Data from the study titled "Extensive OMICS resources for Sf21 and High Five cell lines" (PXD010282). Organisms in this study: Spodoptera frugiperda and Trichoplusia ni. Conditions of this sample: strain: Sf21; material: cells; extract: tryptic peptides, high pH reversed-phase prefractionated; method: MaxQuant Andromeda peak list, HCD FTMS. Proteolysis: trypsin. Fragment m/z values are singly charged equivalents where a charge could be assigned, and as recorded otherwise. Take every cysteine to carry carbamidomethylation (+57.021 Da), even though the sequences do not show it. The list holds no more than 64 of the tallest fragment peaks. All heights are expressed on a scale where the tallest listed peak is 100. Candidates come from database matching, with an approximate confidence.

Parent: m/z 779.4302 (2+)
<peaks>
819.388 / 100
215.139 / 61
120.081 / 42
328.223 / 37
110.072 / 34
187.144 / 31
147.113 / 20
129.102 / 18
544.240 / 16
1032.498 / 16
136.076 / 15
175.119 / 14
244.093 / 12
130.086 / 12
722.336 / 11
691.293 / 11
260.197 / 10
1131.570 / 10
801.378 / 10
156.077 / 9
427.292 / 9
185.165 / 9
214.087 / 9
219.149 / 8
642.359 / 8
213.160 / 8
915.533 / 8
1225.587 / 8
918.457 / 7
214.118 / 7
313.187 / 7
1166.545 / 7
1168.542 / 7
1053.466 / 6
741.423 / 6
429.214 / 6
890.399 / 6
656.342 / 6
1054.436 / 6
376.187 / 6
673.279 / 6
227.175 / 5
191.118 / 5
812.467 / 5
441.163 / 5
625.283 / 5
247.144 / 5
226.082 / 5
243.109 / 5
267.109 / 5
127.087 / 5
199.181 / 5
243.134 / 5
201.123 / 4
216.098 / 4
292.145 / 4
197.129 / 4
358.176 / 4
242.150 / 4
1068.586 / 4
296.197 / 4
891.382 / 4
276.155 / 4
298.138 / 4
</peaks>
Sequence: TLLVVNVPPYADEK
Assignment confidence: confident
Modifications: none | Elemental formula: C72H116N16O22 | Monoisotopic mass: 1556.8450 Da | Precursor mass error: +0.5 ppm | Share of listed intensity explained: 60% | Backbone bonds with an ion: 10 of 13 | Residues the ladder does not order: T1-L2, Y10-D12
Identified fragments: {"129.10": "y1-H2O", "130.09": "y1-NH3", "136.08": "Imm-Y", "147.11": "y1", "185.17": "int. LV-CO", "187.14": "a2", "197.13": "b2-H2O", "199.18": "int. LL-CO", "213.16": "int. LV", "214.12": "int. VN", "215.14": "b2", "227.18": "int. LL", "276.16": "y2", "313.19": "int. VVN", "328.22": "b3", "358.18": "int. PPY", "427.29": "b4", "429.21": "int. PPYA", "544.24": "int. PPYAD", "625.28": "y5", "673.28": "int. PPYADE", "722.34": "y6", "801.38": "y7-H2O", "819.39": "y7", "918.46": "y8", "1032.50": "y9", "1131.57": "y10"}